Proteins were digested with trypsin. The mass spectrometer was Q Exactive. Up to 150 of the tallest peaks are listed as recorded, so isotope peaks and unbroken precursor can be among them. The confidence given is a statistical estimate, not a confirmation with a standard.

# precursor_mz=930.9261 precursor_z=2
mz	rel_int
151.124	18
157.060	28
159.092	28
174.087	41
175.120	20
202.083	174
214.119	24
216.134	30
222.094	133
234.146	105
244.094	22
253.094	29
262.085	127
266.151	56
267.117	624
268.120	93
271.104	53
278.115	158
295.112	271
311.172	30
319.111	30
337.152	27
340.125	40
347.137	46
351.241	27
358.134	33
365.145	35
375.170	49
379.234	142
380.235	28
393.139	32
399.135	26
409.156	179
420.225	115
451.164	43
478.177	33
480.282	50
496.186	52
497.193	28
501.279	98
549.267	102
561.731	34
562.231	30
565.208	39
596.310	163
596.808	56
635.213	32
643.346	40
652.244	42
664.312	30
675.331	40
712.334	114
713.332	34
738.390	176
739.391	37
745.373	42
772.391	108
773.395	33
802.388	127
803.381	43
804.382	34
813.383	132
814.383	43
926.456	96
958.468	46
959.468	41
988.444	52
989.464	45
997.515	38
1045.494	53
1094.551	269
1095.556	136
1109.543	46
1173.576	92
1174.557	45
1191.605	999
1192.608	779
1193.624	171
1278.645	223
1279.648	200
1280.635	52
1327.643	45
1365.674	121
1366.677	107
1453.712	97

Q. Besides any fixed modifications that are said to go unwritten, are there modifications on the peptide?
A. Modifications to report: none.

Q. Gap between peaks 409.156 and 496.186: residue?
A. Between the peaks lies a gap of 87.030, matching serine (S), for which the residue mass is 87.032.

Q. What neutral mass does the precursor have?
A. Result 1859.838 Da; calc: (m/z − 1.00728) × 2.

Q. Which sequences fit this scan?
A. MYNSSSPPALTYEWSK [99%]

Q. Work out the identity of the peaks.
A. 1191.605 (y10); 1192.608 (y10 isotope); 267.117 (a2); 295.112 (b2); 1094.551 (y9); 1278.645 (y11); 1279.648 (y11 isotope); 409.156 (b3); 202.083 (int(NS)); 596.310 (y10++); 278.115 (int(YN)); 379.234 (int(PPAL)); 1095.556 (y9 isotope); 813.383 (y6); 1365.674 (y12); 420.225 (y3); 712.334 (y5); 1366.677 (y12 isotope); 234.146 (y2); 549.267 (y4); 926.456 (y7); 268.120 (a2 isotope); 266.151 (int(PPA)); 596.808 (y10++ isotope); 496.186 (b4); 480.282 (int(PPALT)); 347.137 (int(YNS-H2O)); 814.383 (y6 isotope); 652.244 (b6-H2O); 174.087 (int(NS-CO)); 643.346 (int(PPALTY)); 565.208 (b5-H2O); 997.515 (y8); 365.145 (int(YNS)); 713.332 (y5 isotope); 478.177 (b4-H2O); 216.134 (y2-H2O); 380.235 (int(PPAL) isotope); 497.193 (b4 isotope); 159.092 (immonium W)

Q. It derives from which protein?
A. Uncharacterized protein (THAPSDRAFT_3817, B8BYV5, Thalassiosira pseudonana), residues 114 to 129.

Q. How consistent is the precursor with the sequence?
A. Computed m/z 930.9273, giving -1.3 ppm error.

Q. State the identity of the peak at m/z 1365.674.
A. m/z 1365.674, ion y12, the last 12 residues (SSPPALTYEWSK), charge 1+.

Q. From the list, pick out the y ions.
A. y2, y3, y4, y5, y6, y7, y8, y9, y10, y11 and y12.